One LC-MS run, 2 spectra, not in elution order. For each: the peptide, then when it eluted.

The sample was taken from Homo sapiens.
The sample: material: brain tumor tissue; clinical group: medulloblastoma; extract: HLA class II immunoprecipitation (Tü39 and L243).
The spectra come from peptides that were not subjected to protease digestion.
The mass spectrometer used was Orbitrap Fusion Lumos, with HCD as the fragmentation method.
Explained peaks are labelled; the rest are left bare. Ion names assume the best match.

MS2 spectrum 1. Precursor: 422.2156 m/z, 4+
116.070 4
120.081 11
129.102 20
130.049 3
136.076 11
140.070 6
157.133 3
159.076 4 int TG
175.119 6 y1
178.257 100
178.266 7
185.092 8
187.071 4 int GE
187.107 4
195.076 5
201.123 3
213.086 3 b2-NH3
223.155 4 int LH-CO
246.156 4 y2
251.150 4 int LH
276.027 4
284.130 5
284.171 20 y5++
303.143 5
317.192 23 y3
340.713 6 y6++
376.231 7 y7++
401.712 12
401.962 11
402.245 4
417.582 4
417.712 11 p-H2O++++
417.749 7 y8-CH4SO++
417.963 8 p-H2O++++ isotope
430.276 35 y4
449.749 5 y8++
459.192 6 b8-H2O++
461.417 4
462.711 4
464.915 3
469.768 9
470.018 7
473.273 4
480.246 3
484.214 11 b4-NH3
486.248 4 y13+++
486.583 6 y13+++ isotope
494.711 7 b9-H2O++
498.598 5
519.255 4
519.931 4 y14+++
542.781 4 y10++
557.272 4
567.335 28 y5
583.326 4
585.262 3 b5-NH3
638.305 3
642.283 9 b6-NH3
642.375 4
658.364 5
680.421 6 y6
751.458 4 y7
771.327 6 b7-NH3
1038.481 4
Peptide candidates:
1. QTDRTGEM(+15.99)ALHLAAR (99%)
tR = 31.0 min

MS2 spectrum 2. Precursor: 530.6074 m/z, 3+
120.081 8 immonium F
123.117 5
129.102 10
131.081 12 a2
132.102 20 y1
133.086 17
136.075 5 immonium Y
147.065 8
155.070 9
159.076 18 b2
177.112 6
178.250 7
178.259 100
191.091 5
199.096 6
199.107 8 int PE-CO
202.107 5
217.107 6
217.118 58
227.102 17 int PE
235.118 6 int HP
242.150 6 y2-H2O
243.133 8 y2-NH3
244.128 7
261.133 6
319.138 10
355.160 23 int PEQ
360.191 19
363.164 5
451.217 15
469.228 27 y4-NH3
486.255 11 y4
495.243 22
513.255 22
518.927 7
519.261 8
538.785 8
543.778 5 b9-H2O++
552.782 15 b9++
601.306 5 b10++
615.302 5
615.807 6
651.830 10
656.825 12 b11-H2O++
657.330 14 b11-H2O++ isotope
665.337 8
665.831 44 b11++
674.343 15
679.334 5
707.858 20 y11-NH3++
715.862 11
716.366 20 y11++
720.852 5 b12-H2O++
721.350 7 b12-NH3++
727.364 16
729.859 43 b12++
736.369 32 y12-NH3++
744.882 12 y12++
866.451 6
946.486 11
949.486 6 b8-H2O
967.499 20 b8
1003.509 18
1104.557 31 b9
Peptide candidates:
1. TGTYRQLFHPEQL (99%)
tR = 50.9 min